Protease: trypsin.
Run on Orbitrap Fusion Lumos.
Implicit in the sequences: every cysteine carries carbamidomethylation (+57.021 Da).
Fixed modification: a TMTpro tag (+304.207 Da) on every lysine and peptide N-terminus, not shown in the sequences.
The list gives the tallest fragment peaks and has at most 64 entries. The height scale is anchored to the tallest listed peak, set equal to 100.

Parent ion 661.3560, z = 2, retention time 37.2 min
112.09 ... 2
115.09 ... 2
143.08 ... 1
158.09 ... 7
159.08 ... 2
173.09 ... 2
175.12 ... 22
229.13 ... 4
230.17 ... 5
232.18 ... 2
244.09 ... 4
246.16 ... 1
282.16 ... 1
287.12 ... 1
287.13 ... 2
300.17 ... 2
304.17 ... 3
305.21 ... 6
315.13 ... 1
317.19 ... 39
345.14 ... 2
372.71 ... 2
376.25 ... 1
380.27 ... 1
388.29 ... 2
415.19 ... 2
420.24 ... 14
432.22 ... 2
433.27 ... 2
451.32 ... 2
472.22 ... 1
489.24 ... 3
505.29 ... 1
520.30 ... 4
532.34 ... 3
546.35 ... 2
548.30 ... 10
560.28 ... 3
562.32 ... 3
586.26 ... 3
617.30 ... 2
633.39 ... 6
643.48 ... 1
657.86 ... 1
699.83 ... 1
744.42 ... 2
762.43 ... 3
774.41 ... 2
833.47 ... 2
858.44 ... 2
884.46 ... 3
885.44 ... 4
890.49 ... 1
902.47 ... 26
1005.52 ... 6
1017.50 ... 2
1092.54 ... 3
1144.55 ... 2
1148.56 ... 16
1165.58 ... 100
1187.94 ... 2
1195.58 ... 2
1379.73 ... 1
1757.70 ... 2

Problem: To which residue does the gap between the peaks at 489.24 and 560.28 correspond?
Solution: Here the gap is 71.04, a match for alanine (A) with its residue mass of 71.04.

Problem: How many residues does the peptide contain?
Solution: Its length is 10 residues.

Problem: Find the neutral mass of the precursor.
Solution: It comes to 1320.697 Da, via (m/z − 1.00728) × 2.

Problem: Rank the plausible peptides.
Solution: DQITAGN[Deamidated]AAR (99%)

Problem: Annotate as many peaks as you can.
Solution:
m/z 175.12: y1 +R
m/z 246.16: y2 +A
m/z 317.19: y3 +A
m/z 432.22: y4 +N[Deamidated]
m/z 489.24: y5 +G
m/z 560.28: y6 +A
m/z 774.41: y8 +IT
m/z 902.47: y9 +Q
m/z 420.24: b1 +D
m/z 548.30: b2 +Q
m/z 762.43: b4 +IT
m/z 833.47: b5 +A
m/z 890.49: b6 +G
m/z 1005.52: b7 +N[Deamidated]
m/z 158.09: y1-NH3
m/z 229.13: y2-NH3
m/z 300.17: y3-NH3
m/z 415.19: y4-NH3
m/z 472.22: y5-NH3
m/z 884.46: y9-H2O
m/z 885.44: y9-NH3
m/z 744.42: b4-H2O
m/z 520.30: a2
m/z 633.39: a3
m/z 115.09: int(AA-CO)
m/z 143.08: int(AA)
m/z 173.09: int(TA)
m/z 244.09: int(AGN[Deamidated])
m/z 315.13: int(AGN[Deamidated]A)
m/z 345.14: int(TAGN[Deamidated])
m/z 112.09: Imm-R-NH3
m/z 305.21: intact tag

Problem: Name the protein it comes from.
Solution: Bifunctional phosphoribosylaminoimidazole carboxylase/phosphoribosylaminoimidazole succinocarboxamide synthetase (Paics, Q9DCL9), residues 37 to 46.

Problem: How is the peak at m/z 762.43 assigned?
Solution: m/z 762.43 represents b4, namely the first 4 residues (DQIT), charge 1+.

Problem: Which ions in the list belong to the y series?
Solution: y1, y2, y3, y4, y5, y6, y8 and y9.